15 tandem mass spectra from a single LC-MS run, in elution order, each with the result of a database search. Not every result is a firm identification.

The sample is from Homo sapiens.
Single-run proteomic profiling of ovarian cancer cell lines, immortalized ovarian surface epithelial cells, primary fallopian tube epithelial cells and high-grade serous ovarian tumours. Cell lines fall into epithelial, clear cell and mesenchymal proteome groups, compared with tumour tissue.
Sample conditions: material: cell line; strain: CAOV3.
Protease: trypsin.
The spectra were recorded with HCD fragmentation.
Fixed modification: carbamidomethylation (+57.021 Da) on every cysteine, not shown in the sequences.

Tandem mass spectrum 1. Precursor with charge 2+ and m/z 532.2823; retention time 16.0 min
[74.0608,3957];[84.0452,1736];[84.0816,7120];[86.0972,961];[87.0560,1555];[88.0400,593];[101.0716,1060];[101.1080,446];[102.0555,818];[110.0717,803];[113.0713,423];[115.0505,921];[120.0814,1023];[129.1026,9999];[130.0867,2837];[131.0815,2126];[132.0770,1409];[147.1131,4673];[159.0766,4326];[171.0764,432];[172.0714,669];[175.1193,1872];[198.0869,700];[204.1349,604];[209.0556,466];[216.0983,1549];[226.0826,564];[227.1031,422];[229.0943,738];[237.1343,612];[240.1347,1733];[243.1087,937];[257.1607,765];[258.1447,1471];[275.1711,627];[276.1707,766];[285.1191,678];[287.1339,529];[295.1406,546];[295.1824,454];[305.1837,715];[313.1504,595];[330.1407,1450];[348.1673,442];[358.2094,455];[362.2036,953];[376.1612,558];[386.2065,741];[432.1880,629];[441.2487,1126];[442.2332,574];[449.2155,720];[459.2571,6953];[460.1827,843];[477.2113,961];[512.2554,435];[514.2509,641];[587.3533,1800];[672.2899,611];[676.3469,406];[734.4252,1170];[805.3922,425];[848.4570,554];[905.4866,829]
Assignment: TGGNFKPSQK, very strong, 99%
Calculated monoisotopic mass: 1062.5458 Da
Protein's organism: Homo sapiens
Observed mass: 1062.550 Da
Fragment ions:
74.0608 → a1
84.0452 → imm. Q-NH3
84.0816 → imm. K-NH3
87.0560 → imm. N
101.0716 → imm. Q
101.1080 → imm. K
115.0505 → internal GG
120.0814 → imm. F
129.1026 → y1-H2O
130.0867 → y1-NH3
131.0815 → a2
147.1131 → y1
159.0766 → b2
172.0714 → internal GN
198.0869 → b3-H2O
216.0983 → b3
229.0943 → internal GGN
257.1607 → y2-H2O
258.1447 → y2-NH3
275.1711 → y2
276.1707 → internal FK
295.1406 → internal PSQ-H2O
313.1504 → internal PSQ
330.1407 → b4
362.2036 → y3
376.1612 → internal GGNF
441.2487 → y4-H2O
442.2332 → y4-NH3
449.2155 → a5
459.2571 → y4
460.1827 → b5-NH3
477.2113 → b5
587.3533 → y5
734.4252 → y6
848.4570 → y7
905.4866 → y8

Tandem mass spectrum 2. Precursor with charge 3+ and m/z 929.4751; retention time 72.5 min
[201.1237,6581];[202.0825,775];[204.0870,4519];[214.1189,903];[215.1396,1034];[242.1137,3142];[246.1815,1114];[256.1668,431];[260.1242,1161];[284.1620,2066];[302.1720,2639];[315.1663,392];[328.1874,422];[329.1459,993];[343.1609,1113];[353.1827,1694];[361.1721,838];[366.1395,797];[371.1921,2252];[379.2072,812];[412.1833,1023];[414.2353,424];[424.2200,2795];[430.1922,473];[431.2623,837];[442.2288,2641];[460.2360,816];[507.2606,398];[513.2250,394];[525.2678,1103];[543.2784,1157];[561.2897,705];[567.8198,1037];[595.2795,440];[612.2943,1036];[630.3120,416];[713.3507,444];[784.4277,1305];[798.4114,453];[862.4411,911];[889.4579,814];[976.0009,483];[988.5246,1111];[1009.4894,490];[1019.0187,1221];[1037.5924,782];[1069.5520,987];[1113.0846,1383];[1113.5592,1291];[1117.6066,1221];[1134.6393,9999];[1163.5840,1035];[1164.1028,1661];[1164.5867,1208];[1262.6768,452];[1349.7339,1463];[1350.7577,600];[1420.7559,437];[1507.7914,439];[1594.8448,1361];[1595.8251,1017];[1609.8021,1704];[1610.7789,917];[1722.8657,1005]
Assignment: SLTSATSTSNIQSSASQPPRPQQGQVK via the M+1 peak, strong, 85%
Calculated monoisotopic mass: 2784.4002 Da
Protein's organism: Homo sapiens
Observed mass: 2785.403 Da (M+1 peak)
Fragment ions:
201.1237 → b2
202.0825 → internal SN
215.1396 → internal LT
242.1137 → internal TSA-H2O
246.1815 → y2
260.1242 → internal TSA
284.1620 → b3-H2O
302.1720 → b3
315.1663 → internal SNI
361.1721 → internal TSAT
371.1921 → b4-H2O
414.2353 → y4-NH3
431.2623 → y4
442.2288 → b5-H2O
460.2360 → b5
543.2784 → b6-H2O
561.2897 → b6
567.8198 → y10^2
630.3120 → b7-H2O
784.4277 → y7
862.4411 → y25^3
1019.0187 → y19^2
1037.5924 → y9
1069.5520 → y20^2
1113.0846 → y21^2
1117.6066 → y10-NH3
1134.6393 → y10
1163.5840 → y22^2
1262.6768 → y11
1349.7339 → y12
1420.7559 → y13
1507.7914 → y14
1594.8448 → y15
1722.8657 → y16

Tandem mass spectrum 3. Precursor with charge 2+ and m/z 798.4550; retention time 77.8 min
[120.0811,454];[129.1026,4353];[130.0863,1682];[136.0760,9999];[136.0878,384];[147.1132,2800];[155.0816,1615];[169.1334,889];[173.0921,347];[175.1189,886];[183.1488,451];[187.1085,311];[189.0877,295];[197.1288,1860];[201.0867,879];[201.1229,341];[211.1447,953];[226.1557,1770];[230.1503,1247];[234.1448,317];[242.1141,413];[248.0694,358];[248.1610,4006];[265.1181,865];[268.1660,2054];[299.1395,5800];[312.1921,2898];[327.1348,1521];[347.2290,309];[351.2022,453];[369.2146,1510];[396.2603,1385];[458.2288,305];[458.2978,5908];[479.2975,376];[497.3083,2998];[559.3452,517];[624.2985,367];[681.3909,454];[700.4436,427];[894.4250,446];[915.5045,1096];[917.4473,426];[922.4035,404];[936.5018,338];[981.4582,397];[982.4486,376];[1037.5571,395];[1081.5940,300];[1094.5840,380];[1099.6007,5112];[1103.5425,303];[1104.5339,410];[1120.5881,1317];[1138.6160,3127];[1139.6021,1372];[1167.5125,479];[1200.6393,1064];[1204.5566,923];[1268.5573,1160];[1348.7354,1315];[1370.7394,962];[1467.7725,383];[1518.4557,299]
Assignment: KPGLTPSPSATTPLTK, very strong, 99%
Calculated monoisotopic mass: 1594.8930 Da
Protein's organism: Homo sapiens
Observed mass: 1594.895 Da
Fragment ions:
129.1026 → y1-H2O
130.0863 → y1-NH3
147.1132 → y1
155.0816 → internal PG
173.0921 → internal AT
183.1488 → internal PL-CO
211.1447 → internal PL
226.1557 → b2
230.1503 → y2-H2O
248.1610 → y2
268.1660 → internal PGL
312.1921 → internal LTP
369.2146 → internal PGLT
396.2603 → b4
458.2978 → y4
479.2975 → b5-H2O
497.3083 → b5
559.3452 → y5
681.3909 → b7
915.5045 → y9
936.5018 → b10
1037.5571 → b11
1081.5940 → y11-H2O
1099.6007 → y11
1120.5881 → b12-H2O
1138.6160 → b12
1200.6393 → y12
1348.7354 → b14
1370.7394 → y14

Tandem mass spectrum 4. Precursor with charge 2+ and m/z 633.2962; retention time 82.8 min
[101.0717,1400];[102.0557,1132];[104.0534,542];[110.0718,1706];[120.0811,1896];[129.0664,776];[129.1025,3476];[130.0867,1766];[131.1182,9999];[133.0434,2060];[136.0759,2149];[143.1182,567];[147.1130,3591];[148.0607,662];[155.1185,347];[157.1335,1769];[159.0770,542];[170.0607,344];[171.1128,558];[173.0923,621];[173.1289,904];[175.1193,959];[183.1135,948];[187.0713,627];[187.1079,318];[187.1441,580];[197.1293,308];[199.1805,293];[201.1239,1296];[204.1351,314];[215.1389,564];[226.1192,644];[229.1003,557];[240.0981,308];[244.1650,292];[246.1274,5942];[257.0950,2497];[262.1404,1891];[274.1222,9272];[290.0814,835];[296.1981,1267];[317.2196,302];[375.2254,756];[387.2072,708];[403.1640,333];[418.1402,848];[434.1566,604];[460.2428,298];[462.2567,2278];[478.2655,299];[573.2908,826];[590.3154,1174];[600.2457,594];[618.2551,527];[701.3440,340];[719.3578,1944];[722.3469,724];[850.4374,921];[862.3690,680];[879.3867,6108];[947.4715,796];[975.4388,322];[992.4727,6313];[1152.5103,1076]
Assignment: LCLCEQSLDK, very strong, 99%
Calculated monoisotopic mass: 1264.5792 Da
Protein's organism: Homo sapiens
Observed mass: 1264.578 Da
Fragment ions:
101.0717 → imm. Q
102.0557 → imm. E
129.1025 → y1-H2O
130.0867 → y1-NH3
133.0434 → imm. C(cam)
147.1130 → y1
173.1289 → internal SL-CO
183.1135 → internal SL-H2O
201.1239 → internal SL
246.1274 → a2
262.1404 → y2
274.1222 → b2
290.0814 → internal CE
375.2254 → y3
387.2072 → b3
403.1640 → internal LCE
418.1402 → internal CEQ
434.1566 → internal CLC
462.2567 → y4
573.2908 → y5-NH3
590.3154 → y5
701.3440 → y6-H2O
719.3578 → y6
862.3690 → y7-NH3
879.3867 → y7
975.4388 → y8-NH3
992.4727 → y8
1152.5103 → y9

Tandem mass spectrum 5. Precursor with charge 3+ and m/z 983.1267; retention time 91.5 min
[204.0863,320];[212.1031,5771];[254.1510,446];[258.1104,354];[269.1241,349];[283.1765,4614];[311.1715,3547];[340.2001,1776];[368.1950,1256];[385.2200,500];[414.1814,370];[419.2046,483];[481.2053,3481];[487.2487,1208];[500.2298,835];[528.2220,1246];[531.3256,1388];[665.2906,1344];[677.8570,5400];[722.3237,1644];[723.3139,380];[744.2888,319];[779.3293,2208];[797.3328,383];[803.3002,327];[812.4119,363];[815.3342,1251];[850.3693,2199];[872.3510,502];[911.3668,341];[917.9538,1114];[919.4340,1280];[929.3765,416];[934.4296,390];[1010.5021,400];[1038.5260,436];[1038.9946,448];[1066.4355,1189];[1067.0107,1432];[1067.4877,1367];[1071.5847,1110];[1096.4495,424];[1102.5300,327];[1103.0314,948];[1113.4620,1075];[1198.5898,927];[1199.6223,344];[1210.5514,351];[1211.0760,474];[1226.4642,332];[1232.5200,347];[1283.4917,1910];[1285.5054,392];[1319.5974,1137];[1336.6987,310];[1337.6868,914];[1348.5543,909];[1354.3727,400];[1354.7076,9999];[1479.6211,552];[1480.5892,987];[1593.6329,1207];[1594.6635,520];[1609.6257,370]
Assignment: GGPVGCSEAGGPSPGGPGDPGEGPRTEGLVSR, strong, 90%
Calculated monoisotopic mass: 2946.3526 Da
Protein's organism: Homo sapiens
Observed mass: 2946.358 Da
Fragment ions:
212.1031 → b3
254.1510 → internal GPV
258.1104 → internal EAG
269.1241 → internal GGPG
283.1765 → a4
311.1715 → b4
340.2001 → a5
368.1950 → b5
414.1814 → internal PVGC
481.2053 → internal PGGPGD
500.2298 → a6
528.2220 → b6
531.3256 → y5
677.8570 → y13^2
744.2888 → b8
797.3328 → b9-H2O
812.4119 → y16^2
815.3342 → b9
872.3510 → b10
911.3668 → b11-H2O
917.9538 → y19^2
929.3765 → b11
1038.5260 → y22^2
1067.0107 → y23^2
1071.5847 → y10
1102.5300 → y24^2
1113.4620 → b13
1210.5514 → y26^2
1336.6987 → y13-H2O
1337.6868 → y13-NH3
1354.7076 → y13
1593.6329 → b19

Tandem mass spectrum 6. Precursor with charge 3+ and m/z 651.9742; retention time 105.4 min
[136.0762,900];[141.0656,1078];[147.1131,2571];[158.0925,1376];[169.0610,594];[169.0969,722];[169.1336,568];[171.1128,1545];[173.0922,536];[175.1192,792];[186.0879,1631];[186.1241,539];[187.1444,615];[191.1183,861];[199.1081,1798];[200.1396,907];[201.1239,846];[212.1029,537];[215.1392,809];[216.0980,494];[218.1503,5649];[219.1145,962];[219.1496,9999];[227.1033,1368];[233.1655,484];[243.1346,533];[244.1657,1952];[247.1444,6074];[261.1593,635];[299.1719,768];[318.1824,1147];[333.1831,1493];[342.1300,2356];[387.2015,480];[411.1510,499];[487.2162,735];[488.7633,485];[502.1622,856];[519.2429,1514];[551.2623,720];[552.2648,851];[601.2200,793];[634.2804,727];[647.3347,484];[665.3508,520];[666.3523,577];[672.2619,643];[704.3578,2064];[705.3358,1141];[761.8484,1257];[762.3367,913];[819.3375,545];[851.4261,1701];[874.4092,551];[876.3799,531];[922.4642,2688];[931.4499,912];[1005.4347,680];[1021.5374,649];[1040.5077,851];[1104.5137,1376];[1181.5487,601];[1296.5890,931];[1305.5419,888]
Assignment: VFANPEDCVAFGKGEN[Deamidated]AK, very strong, 99%
Calculated monoisotopic mass: 1952.8938 Da
Protein's organism: Homo sapiens
Observed mass: 1952.901 Da
Fragment ions:
147.1131 → y1
158.0925 → internal AN-CO
171.1128 → internal VA
186.0879 → internal AN
186.1241 → internal GK
191.1183 → internal FA-CO
199.1081 → internal PE-CO
200.1396 → y2-H2O
201.1239 → y2-NH3
212.1029 → internal NP
218.1503 → y2
219.1145 → internal FA
219.1496 → a2
227.1033 → internal PE
247.1444 → b2
318.1824 → b3
342.1300 → internal PED
502.1622 → internal PEDC
519.2429 → y5
647.3347 → y6
672.2619 → internal PEDCVA
704.3578 → y7
761.8484 → y14^2
851.4261 → y8
922.4642 → y9
1021.5374 → y10
1296.5890 → y12

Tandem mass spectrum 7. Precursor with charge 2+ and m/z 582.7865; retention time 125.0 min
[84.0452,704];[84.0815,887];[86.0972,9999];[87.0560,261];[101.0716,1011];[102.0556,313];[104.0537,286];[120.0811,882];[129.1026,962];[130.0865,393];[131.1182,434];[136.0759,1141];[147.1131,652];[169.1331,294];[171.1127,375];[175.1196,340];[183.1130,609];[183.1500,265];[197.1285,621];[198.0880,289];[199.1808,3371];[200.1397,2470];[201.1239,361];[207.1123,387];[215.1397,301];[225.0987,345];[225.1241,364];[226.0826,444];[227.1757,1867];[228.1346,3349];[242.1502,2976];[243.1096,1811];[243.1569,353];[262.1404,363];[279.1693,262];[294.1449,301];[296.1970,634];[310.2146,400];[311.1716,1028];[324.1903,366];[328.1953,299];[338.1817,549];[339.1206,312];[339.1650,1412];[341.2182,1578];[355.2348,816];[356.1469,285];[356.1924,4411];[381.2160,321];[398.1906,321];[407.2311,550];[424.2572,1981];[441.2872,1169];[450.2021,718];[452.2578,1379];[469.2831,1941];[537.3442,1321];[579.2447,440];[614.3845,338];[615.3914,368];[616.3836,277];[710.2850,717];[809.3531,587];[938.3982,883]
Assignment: LLEVMEGMDK, very strong, 99%
Calculated monoisotopic mass: 1163.5566 Da
Protein's organism: Homo sapiens
Observed mass: 1163.558 Da
Fragment ions:
84.0452 → imm. E-H2O
84.0815 → imm. K-NH3
86.0972 → imm. L/I
102.0556 → imm. E
104.0537 → imm. M
129.1026 → y1-H2O
130.0865 → y1-NH3
147.1131 → y1
199.1808 → a2
227.1757 → b2
262.1404 → y2
450.2021 → y4
579.2447 → y5
710.2850 → y6
809.3531 → y7
938.3982 → y8

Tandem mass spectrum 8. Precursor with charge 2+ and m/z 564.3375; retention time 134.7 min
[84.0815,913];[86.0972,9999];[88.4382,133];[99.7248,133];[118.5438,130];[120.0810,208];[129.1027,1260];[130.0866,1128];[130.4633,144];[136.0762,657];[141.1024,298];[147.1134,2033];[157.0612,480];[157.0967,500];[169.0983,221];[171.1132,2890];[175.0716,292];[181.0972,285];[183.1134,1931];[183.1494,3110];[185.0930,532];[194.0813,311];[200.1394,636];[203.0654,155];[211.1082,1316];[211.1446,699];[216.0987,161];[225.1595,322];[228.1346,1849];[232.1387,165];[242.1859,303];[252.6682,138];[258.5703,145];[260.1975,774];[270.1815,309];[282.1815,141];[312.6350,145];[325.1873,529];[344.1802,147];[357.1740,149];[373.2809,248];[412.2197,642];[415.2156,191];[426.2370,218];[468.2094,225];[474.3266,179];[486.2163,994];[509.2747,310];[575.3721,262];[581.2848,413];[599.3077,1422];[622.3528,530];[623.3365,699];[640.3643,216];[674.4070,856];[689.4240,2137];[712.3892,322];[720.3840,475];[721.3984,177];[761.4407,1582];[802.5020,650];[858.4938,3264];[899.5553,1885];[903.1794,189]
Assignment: LNPINTTLLK via the M+1 peak, weak, 55%; else LN[Deamidated]PINTTLLK, very weak, 35%; else IGVPSATEIIK, very weak, 5%
Protein's organism: Homo sapiens
Observed mass: 1126.660 Da (M+1 peak)
Fragment ions, taking the likeliest candidate:
84.0815 → imm. K-NH3
86.0972 → imm. L/I
129.1027 → y1-H2O
130.0866 → y1-NH3
147.1134 → y1
183.1494 → internal PI-CO
200.1394 → a2
211.1082 → b2-NH3
211.1446 → internal PI
216.0987 → internal NT
228.1346 → b2
242.1859 → y2-H2O
260.1975 → y2
325.1873 → b3
373.2809 → y3
426.2370 → internal PINT
474.3266 → y4
575.3721 → y5
640.3643 → internal PINTTL
689.4240 → y6
802.5020 → y7
899.5553 → y8

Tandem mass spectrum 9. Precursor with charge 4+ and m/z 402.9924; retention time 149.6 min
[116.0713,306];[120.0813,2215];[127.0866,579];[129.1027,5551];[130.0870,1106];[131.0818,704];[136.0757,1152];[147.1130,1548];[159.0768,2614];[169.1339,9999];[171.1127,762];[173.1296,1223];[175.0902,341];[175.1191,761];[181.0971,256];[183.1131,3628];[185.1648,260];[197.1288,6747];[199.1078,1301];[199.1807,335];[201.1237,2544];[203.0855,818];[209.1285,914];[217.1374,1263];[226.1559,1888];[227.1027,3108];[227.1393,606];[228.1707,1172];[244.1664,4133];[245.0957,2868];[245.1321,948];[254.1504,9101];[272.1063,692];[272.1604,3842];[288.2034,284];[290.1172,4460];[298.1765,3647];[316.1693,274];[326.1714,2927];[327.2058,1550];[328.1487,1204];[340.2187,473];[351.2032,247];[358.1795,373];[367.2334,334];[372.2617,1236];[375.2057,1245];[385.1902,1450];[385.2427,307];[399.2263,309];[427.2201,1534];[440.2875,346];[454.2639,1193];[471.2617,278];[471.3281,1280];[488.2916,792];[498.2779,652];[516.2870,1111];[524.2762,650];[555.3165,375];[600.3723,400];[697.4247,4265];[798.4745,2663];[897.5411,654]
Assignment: LSAMLVPVTPEVKPK, very strong, 99%
Calculated monoisotopic mass: 1607.9321 Da
Protein's organism: Homo sapiens
Observed mass: 1607.940 Da
Fragment ions:
129.1027 → y1-H2O
130.0870 → y1-NH3
147.1130 → y1
173.1296 → a2
183.1131 → b2-H2O
201.1237 → b2
226.1559 → y2-H2O
227.1393 → y2-NH3
244.1664 → y2
254.1504 → b3-H2O
272.1063 → internal SAM-H2O
272.1604 → b3
290.1172 → internal SAM
298.1765 → internal PVT
316.1693 → internal AML
326.1714 → internal PEV
328.1487 → internal TPE
372.2617 → y3
385.1902 → b4-H2O
427.2201 → internal VTPE
454.2639 → internal PEVK
471.3281 → y4
488.2916 → a5
498.2779 → b5-H2O
516.2870 → b5
524.2762 → internal PVTPE
600.3723 → y5
697.4247 → y6
798.4745 → y7
897.5411 → y8

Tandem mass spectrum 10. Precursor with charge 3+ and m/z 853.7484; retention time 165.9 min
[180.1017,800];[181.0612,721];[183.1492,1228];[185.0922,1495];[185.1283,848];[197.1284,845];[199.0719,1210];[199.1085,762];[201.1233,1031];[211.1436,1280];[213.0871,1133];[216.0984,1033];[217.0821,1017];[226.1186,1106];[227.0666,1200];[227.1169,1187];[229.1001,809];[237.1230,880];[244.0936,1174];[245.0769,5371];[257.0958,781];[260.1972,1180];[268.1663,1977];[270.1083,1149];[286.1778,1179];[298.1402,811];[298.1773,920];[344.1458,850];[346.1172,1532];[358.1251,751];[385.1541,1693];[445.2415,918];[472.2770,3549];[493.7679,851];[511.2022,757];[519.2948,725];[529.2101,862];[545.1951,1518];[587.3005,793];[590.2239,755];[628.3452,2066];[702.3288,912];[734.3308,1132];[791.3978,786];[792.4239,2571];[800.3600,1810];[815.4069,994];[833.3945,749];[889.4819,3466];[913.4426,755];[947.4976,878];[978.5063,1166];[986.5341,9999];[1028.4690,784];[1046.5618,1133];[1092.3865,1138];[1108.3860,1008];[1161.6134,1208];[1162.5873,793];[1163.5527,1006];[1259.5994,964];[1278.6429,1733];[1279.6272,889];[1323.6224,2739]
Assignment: EDVPLSCVNEIDTTPPPQVAYSK, strong, 90%
Calculated monoisotopic mass: 2558.2210 Da
Protein's organism: Homo sapiens
Observed mass: 2558.223 Da
Fragment ions:
199.1085 → y3^2
217.0821 → a2
227.0666 → b2-H2O
245.0769 → b2
298.1773 → internal PLS
344.1458 → b3
445.2415 → y8^2
493.7679 → y9^2
519.2948 → internal PPPQV
792.4239 → y7
889.4819 → y8
986.5341 → y9

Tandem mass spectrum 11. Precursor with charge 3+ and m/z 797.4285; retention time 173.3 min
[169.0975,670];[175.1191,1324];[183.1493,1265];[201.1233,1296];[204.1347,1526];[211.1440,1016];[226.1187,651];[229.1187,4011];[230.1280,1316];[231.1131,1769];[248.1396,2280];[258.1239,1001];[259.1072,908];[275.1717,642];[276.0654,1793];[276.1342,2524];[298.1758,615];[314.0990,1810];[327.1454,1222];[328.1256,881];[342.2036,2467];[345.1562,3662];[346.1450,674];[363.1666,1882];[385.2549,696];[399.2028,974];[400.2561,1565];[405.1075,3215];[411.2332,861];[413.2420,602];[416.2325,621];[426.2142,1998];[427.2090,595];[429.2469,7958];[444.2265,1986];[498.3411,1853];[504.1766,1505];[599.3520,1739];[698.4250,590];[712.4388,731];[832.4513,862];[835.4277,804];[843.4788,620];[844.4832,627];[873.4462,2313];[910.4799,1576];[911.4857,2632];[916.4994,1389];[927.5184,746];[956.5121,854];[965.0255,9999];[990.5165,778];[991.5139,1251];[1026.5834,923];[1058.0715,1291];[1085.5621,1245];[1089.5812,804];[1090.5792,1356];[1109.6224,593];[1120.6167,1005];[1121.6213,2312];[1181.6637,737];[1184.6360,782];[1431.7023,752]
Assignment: QFSVPPAPTRPSCPAVAEIPLR, strong, 90%
Calculated monoisotopic mass: 2389.2576 Da
Protein's organism: Homo sapiens
Observed mass: 2389.264 Da
Fragment ions:
175.1191 → y1
248.1396 → a2
258.1239 → b2-H2O
259.1072 → b2-NH3
276.1342 → b2
345.1562 → b3-H2O
346.1450 → b3-NH3
363.1666 → b3
385.2549 → y3
413.2420 → internal VAEI
444.2265 → b4-H2O
498.3411 → y4
698.4250 → y6
832.4513 → y15^2
873.4462 → b17-H2O^2
916.4994 → y17^2
956.5121 → y18-NH3^2
965.0255 → y18^2
1058.0715 → y20^2

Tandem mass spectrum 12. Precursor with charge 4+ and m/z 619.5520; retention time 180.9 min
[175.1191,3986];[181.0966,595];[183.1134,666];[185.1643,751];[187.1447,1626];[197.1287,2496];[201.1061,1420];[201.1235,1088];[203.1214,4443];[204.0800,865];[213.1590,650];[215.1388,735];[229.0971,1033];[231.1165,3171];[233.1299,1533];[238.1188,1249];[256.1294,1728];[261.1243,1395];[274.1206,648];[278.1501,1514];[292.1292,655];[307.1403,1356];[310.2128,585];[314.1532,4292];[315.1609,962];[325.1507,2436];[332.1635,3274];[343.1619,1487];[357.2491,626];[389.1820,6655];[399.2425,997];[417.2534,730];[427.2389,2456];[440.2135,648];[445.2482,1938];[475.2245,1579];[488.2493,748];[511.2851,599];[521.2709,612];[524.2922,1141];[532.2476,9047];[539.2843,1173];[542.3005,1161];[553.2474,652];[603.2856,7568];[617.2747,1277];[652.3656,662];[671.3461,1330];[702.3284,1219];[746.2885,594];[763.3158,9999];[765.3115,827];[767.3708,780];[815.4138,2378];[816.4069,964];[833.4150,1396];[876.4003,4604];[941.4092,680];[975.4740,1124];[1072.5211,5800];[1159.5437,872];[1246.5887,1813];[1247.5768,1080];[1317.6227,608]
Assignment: VMTIPYQPMPASSPVICAGGQDR, very strong, 99%
Calculated monoisotopic mass: 2474.1756 Da
Protein's organism: Homo sapiens
Observed mass: 2474.179 Da
Fragment ions:
175.1191 → y1
185.1643 → internal VI-CO
187.1447 → internal TI-CO
197.1287 → internal PV
203.1214 → a2
213.1590 → internal VI
215.1388 → internal TI
231.1165 → b2
233.1299 → internal PY-CO
238.1188 → y4^2
256.1294 → internal PAS
261.1243 → internal PY
274.1206 → internal IC
292.1292 → internal YQ
310.2128 → internal PVI
314.1532 → b3-H2O
332.1635 → b3
343.1619 → internal PASS
389.1820 → internal PYQ
417.2534 → a4
427.2389 → b4-H2O
440.2135 → internal PASSP
445.2482 → b4
475.2245 → y4
524.2922 → b5-H2O
532.2476 → y5
539.2843 → internal PASSPV
542.3005 → b5
603.2856 → y6
617.2747 → internal PYQPM
746.2885 → y7-NH3
763.3158 → y7
815.4138 → b7-H2O
876.4003 → y8
975.4740 → y9
1072.5211 → y10
1159.5437 → y11
1246.5887 → y12
1317.6227 → y13

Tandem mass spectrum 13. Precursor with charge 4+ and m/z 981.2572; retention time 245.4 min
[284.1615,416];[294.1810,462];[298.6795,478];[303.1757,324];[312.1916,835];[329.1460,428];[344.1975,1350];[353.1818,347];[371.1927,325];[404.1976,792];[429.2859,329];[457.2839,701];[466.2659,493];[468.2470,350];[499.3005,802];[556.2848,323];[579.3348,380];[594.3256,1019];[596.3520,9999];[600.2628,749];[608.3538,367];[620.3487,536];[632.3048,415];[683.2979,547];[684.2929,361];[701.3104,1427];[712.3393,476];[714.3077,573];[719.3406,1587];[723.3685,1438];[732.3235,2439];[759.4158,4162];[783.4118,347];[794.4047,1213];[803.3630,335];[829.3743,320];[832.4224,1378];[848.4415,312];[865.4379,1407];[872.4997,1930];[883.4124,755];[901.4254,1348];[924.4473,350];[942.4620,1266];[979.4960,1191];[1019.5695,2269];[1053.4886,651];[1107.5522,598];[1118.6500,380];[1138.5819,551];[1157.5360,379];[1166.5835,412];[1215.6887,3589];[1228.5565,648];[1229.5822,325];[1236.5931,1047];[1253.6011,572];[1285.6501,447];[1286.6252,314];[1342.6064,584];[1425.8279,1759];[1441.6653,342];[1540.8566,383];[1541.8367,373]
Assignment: TVPVSSNDTPPSALQEAAPLTSSMDPLPVFLYPPVQR, strong, 90%
Calculated monoisotopic mass: 3920.9870 Da
Protein's organism: Homo sapiens
Observed mass: 3921.000 Da
Fragment ions:
284.1615 → internal PVS
294.1810 → internal PPV
298.6795 → y5^2
303.1757 → y2
312.1916 → internal PLT
329.1460 → internal QEA
344.1975 → internal PVF
353.1818 → internal PPSA
371.1927 → internal LQE
457.2839 → internal LPVF
466.2659 → b5-H2O
499.3005 → y4
594.3256 → internal PPSALQ
596.3520 → y5
600.2628 → internal PVSSND
608.3538 → y10^2
620.3487 → internal PVFLY
759.4158 → y6
872.4997 → y7
883.4124 → b9-H2O
901.4254 → b9
1019.5695 → y8
1215.6887 → y10
1253.6011 → b13
1425.8279 → y12
1540.8566 → y13

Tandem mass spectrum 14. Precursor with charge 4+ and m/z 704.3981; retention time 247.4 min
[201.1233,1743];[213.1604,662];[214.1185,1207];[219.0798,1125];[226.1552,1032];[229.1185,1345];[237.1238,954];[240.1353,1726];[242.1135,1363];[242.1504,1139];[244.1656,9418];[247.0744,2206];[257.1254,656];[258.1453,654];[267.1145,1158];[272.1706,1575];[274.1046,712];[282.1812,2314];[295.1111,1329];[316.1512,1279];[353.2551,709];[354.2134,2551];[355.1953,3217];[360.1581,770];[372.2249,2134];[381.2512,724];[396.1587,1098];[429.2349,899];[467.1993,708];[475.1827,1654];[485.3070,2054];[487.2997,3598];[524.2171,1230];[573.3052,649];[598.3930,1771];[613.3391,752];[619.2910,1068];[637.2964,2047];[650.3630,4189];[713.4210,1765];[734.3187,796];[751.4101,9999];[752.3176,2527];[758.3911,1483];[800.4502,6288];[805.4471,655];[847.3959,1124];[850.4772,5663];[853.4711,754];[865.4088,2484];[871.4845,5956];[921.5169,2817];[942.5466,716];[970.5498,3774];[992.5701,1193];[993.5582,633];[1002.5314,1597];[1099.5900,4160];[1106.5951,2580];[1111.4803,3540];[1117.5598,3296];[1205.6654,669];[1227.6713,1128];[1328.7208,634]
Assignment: [Acetyl]-AQFVRNLVEKTPALVNAAVTYSKPR, very strong, 99%
Calculated monoisotopic mass: 2813.5552 Da
Protein's organism: Homo sapiens
Observed mass: 2813.563 Da
Fragment ions:
201.1233 → internal VT
213.1604 → internal LV
214.1185 → a2
226.1552 → internal KP
229.1185 → internal VE
240.1353 → internal EK-H2O
242.1135 → b2
242.1504 → internal AAV
257.1254 → internal NAA
258.1453 → internal EK
272.1706 → y2
282.1812 → internal PAL
381.2512 → internal PALV
487.2997 → y4
650.3630 → y5
751.4101 → y6
758.3911 → b6
850.4772 → y7
853.4711 → b7-H2O
871.4845 → b7
921.5169 → y8
942.5466 → a8
970.5498 → b8
1099.5900 → b9
1106.5951 → y10
1205.6654 → y11
1328.7208 → b11

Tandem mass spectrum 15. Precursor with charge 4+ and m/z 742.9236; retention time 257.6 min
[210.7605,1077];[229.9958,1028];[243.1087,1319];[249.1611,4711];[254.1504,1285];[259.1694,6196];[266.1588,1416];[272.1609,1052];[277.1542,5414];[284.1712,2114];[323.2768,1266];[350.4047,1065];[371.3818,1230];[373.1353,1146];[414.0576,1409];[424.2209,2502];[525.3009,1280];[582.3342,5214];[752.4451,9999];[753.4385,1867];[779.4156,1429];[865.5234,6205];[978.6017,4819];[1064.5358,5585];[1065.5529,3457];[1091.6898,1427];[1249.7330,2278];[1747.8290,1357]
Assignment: IYFLNQLGDLALSAAQSALLLGIGLQHK via the M+1 peak, strong, 90%
Calculated monoisotopic mass: 2966.6593 Da
Protein's organism: Homo sapiens
Observed mass: 2967.665 Da (M+1 peak)
Fragment ions:
243.1087 → internal NQ
249.1611 → a2
254.1504 → internal ALS-H2O
266.1588 → y2-H2O
272.1609 → internal ALS
277.1542 → b2
284.1712 → y2
424.2209 → b3
582.3342 → y5
752.4451 → y7
779.4156 → b6
865.5234 → y8
978.6017 → y9
1064.5358 → b9
1091.6898 → y10